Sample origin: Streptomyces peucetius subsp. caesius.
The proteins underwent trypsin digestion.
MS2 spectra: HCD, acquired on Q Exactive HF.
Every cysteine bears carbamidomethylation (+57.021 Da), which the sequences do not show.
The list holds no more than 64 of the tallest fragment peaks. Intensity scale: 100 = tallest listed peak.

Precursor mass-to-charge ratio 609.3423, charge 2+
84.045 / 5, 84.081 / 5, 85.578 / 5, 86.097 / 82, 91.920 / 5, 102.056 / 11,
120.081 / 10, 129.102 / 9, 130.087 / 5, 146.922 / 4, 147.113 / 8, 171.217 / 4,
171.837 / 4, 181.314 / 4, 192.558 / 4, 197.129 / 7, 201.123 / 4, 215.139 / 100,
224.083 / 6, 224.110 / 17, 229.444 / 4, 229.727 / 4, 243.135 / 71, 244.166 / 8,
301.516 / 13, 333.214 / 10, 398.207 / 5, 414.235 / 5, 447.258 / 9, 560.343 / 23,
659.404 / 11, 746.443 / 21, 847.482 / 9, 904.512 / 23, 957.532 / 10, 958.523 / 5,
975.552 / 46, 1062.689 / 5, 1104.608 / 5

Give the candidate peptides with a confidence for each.
LEAGTSVLNSVK [high, 99%]

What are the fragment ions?
* 215.139 = a2
* 86.097 = imm. L/I
* 243.135 = b2
* 975.552 = y10
* 560.343 = y5
* 904.512 = y9
* 746.443 = y7
* 102.056 = imm. E
* 659.404 = y6
* 333.214 = y3
* 957.532 = y10-18
* 447.258 = y4
* 129.102 = y1-18
* 847.482 = y8
* 147.113 = y1
* 958.523 = y10-17
* 130.087 = y1-17
* 414.235 = int(SVLN)
* 84.045 = imm. E-18
* 84.081 = imm. K-17

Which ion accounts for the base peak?
m/z 215.139, ion a2, the first 2 residues (LE), charge 1+, minus CO.